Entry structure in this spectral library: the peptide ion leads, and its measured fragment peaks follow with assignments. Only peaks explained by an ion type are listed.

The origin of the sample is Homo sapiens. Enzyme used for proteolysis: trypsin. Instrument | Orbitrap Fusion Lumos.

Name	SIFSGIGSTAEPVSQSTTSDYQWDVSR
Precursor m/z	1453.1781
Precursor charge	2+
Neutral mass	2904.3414
mz  Intensity  Annotation
173.129  451  a(2)
175.118  662  y(1)
201.123  727  b(2)
262.151  1767  y(2)
361.220  1850  y(3)
405.214  458  IFSG internal
474.235  1418  b(5)-H2O
476.245  2132  y(4)
492.243  972  b(5)
577.337  1051  a(6)
587.316  791  b(6)-H2O
605.326  582  b(6)
644.338  1152  b(7)-H2O
662.331  2080  y(5)
731.376  555  b(8)-H2O
790.383  1273  y(6)
903.449  518  b(10)-H2O
928.412  563  y(16)²⁺
953.447  2451  y(7)
1032.498  662  b(11)-H2O
1033.502  694  b(11)-H2O iso1
1050.501  918  b(11)
1068.472  868  y(8)
1069.476  1031  y(8) iso1
1155.506  1747  y(9)
1156.504  1915  y(9) iso1
1256.550  910  y(10)
1257.549  1128  y(10) iso1
1357.590  794  y(11)
1358.603  1111  y(11) iso1
1444.636  2793  y(12)
1445.637  3305  y(12) iso1
1555.657  553  y(13)-NH3
1659.722  2193  y(14)
1660.722  3713  y(14) iso1
1855.842  5624  y(16)
1856.843  9999  y(16) iso1
1984.876  623  y(17)
1985.887  1427  y(17) iso1
Confidence: almost certain, 98%

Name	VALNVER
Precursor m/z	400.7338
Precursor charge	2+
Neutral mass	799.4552
mz  Intensity  Annotation
112.087  907  imm. R-NH3
143.117  8400  a(2)
157.109  977  y(1)-H2O
158.091  1358  y(1)-NH3
171.112  5086  b(2)
175.118  9999  y(1)
286.151  1166  y(2)-H2O
304.161  902  y(2)
327.203  1412  LNV internal
403.227  1386  y(3)
500.241  1012  y(4)-NH3
517.273  4973  y(4)
630.357  8669  y(5)
701.394  6103  y(6)
Confidence: almost certain, 99%

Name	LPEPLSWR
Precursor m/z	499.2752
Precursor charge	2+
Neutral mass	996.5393
mz  Intensity  Annotation
102.054  648  imm. E
159.091  712  imm. W
175.118  3115  y(1)
183.149  1438  a(2)
211.144  1876  b(2)
329.686  1579  y(5)²⁺
340.188  591  b(3)
442.733  2639  y(7)²⁺
448.229  927  y(3)
640.360  616  y(5)-H2O
658.366  9999  y(5)
787.406  2829  y(6)
884.460  1815  y(7)
Confidence: highly likely, 95%

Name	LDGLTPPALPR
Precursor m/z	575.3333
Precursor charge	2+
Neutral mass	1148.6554
mz  Intensity  Annotation
175.118  1622  y(1)
201.123  1479  a(2)
229.118  1075  b(2)
286.139  2956  b(3)
325.703  1970  y(6)²⁺
482.263  854  b(5)-H2O
553.345  1702  y(5)
650.398  9999  y(6)
751.444  4137  y(7)
878.504  740  b(9)
921.543  1251  y(9)
975.537  916  b(10)
Confidence: almost certain, 99%